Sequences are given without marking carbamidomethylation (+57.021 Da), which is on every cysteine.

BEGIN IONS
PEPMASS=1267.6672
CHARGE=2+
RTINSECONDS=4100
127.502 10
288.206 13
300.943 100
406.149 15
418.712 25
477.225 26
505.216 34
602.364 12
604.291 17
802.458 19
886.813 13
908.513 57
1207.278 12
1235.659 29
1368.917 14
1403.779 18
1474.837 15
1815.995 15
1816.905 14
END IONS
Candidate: Q[Ammonia-loss]M[Oxidation]FVVDPMLATGGSAIMAIDALKR
Probability correct: 40%
Also possible: other - 60%
Labelled peaks: b3 at 406.15; b4 at 505.22; y5 at 602.36; b5 at 604.29; y18^2 at 908.51; precursor-CH4SO^2 at 1235.66; y14 at 1403.78; y15 at 1474.84; y18 at 1816.00

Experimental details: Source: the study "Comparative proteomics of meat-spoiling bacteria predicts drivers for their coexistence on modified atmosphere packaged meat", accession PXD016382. Recorded for this sample: material: bacterial cells; medium: meat simulation medium; time: exponential growth phase. The digestion used trypsin. Fragmentation was carried out by HCD, with Q Exactive HF-X as the instrument.